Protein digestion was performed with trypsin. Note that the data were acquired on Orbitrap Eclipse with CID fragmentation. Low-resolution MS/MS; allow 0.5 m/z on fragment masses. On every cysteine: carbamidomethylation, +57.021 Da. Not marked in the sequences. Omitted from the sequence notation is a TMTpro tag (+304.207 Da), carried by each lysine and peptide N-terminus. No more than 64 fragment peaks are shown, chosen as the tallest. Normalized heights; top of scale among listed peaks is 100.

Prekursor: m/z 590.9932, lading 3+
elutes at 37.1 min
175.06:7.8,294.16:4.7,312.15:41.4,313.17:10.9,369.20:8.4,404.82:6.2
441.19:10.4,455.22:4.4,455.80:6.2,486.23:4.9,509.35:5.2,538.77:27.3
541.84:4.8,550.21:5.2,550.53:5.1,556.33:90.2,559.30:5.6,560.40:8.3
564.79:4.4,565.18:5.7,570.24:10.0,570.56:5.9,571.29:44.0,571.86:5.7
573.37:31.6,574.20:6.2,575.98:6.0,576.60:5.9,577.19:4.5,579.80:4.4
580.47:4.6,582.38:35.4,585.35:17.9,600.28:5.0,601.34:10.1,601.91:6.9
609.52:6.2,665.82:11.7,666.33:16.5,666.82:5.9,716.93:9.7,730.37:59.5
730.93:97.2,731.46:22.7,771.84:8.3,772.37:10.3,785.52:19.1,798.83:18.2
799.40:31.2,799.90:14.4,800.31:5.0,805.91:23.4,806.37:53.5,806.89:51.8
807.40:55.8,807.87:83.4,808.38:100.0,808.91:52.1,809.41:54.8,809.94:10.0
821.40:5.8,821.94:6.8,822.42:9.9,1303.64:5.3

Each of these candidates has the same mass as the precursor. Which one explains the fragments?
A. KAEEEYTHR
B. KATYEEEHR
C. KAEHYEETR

KATYEEEHR (B). b and y ions matched in the spectrum: 8 for A, 12 for B and 5 for C.

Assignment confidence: 99%
Matched peaks: 808.38 [b2], 730.37 [b7++], 312.15 [y2], 799.40 [b8++], 585.35 [precursor-H2O+++], 666.33 [b6++], 441.19 [y3], 601.34 [b5++], 570.24 [y4], 369.20 [b1++], 175.06 [y1], 404.82 [b2++], 294.16 [y2-H2O], 455.22 [b3++]